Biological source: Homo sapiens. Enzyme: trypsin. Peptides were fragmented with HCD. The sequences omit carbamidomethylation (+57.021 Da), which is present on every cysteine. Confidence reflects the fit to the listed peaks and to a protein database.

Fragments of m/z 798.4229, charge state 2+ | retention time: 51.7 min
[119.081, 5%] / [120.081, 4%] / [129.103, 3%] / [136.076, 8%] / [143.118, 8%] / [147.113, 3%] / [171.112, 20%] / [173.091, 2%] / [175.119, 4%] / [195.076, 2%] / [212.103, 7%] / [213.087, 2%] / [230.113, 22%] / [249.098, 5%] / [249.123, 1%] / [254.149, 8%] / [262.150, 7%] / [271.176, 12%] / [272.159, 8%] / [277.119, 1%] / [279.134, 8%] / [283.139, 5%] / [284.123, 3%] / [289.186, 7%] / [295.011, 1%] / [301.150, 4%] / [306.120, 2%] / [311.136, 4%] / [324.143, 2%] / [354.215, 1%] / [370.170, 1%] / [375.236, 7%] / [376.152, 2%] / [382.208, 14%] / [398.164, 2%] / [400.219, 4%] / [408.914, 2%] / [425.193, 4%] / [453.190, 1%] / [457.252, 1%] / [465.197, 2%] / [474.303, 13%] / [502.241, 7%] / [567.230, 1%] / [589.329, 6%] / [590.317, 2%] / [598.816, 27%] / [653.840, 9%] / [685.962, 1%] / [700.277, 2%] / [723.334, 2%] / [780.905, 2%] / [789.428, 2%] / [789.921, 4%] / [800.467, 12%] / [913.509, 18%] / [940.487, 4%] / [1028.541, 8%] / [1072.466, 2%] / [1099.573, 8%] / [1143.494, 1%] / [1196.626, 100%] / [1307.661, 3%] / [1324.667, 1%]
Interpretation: VATQPADNPLDVLSR, probability 0.99
Error: -0.1 ppm | Bonds covered: 11 of 14 | Protein's organism: Homo sapiens | Neutral mass: 1594.831 Da | Stretches of unproven order: V1-A2, N8-L10
Fragment annotation:
[119.081, 5%] n/a / [120.081, 4%] n/a / [129.103, 3%] n/a / [136.076, 8%] n/a / [143.118, 8%] a(2) / [147.113, 3%] n/a / [171.112, 20%] b(2) / [173.091, 2%] int. AT / [175.119, 4%] y(1) / [195.076, 2%] n/a / [212.103, 7%] int. NP / [213.087, 2%] n/a / [230.113, 22%] int. TQ / [249.098, 5%] n/a / [249.123, 1%] n/a / [254.149, 8%] b(3)-H2O / [262.150, 7%] y(2) / [271.176, 12%] n/a / [272.159, 8%] b(3) / [277.119, 1%] n/a / [279.134, 8%] n/a / [283.139, 5%] int. ATQ-H2O / [284.123, 3%] int. PAD / [289.186, 7%] n/a / [295.011, 1%] n/a / [301.150, 4%] int. ATQ / [306.120, 2%] n/a / [311.136, 4%] n/a / [324.143, 2%] n/a / [354.215, 1%] n/a / [370.170, 1%] n/a / [375.236, 7%] y(3) / [376.152, 2%] n/a / [382.208, 14%] b(4)-H2O / [398.164, 2%] int. PADN / [400.219, 4%] b(4) / [408.914, 2%] n/a / [425.193, 4%] n/a / [453.190, 1%] n/a / [457.252, 1%] n/a / [465.197, 2%] n/a / [474.303, 13%] y(4) / [502.241, 7%] n/a / [567.230, 1%] n/a / [589.329, 6%] y(5) / [590.317, 2%] n/a / [598.816, 27%] y(11)²⁺ / [653.840, 9%] y(12)-H2O²⁺ / [685.962, 1%] n/a / [700.277, 2%] n/a / [723.334, 2%] n/a / [780.905, 2%] n/a / [789.428, 2%] n/a / [789.921, 4%] n/a / [800.467, 12%] n/a / [913.509, 18%] y(8) / [940.487, 4%] n/a / [1028.541, 8%] y(9) / [1072.466, 2%] n/a / [1099.573, 8%] y(10) / [1143.494, 1%] n/a / [1196.626, 100%] y(11) / [1307.661, 3%] y(12)-NH3 / [1324.667, 1%] n/a